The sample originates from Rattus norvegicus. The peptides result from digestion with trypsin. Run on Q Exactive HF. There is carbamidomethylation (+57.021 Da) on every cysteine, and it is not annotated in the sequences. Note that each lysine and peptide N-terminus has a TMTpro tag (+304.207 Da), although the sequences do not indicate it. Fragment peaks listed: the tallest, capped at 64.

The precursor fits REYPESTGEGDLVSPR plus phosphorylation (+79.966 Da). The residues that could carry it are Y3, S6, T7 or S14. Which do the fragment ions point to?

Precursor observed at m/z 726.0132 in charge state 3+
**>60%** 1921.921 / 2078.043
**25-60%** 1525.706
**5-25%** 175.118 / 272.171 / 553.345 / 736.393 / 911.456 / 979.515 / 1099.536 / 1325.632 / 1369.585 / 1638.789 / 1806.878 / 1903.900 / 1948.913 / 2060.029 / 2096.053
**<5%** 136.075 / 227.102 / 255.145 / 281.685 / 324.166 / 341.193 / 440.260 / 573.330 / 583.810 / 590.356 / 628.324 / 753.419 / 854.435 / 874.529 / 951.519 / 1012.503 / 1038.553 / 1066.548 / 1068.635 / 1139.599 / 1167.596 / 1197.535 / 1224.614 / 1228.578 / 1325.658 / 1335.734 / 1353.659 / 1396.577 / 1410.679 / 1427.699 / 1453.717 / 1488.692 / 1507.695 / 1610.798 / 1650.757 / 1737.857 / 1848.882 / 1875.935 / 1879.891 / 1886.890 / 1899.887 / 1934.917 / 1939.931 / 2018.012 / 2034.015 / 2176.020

The evidence from b(9)+ at 1353.659, b(11)+ at 1525.706 and b(12)+ at 1638.789 fits S14 and not T7. A fit to b(9)+ at 1353.659, b(11)+ at 1525.706 and b(12)+ at 1638.789 is obtained with S14 and not with S6. Localization to S14 is in line with b(5)+ at 979.515, b(11)+ at 1525.706 and b(12)+ at 1638.789; localization to Y3 is not. With the modification at S14, the peptide reads REYPESTGEGDLVS[+79.9663]PR.

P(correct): 99%
What each peak is: 1525.71 = b(11)+, 272.17 = y(2)+, 553.35 = y(5)-H3PO4+, 1806.88 = b(14)-H3PO4+, 736.39 = b(3)-NH3+, 1638.79 = b(12)+, 911.46 = y(9)-H3PO4+, 1099.54 = y(11)-H3PO4+, 175.12 = y(1)+, 979.52 = b(5)+, 1325.63 = y(13)-H3PO4+, 1353.66 = b(9)+, 1012.50 = y(10)-H3PO4+, 573.33 = b(2)-NH3+, 136.08 = Imm-Y, 1066.55 = b(6)+, 590.36 = b(2)+, 1488.69 = y(14)-H3PO4+, 753.42 = b(3)+, 1139.60 = a(7)+, 1507.70 = b(11)-H2O+, 1167.60 = b(7)+, 854.44 = y(8)-H3PO4+, 1224.61 = b(8)+, 440.26 = y(4)-H3PO4+, 341.19 = y(3)-H3PO4+, 1325.66 = a(9)+, 255.15 = y(2)-NH3+, 951.52 = a(5)+, 1410.68 = b(10)+, 1737.86 = b(13)+, 1228.58 = y(12)-H3PO4+, 1038.55 = a(6)+, 2176.02 = p+, 227.10 = internal-PE, 1610.80 = a(12)+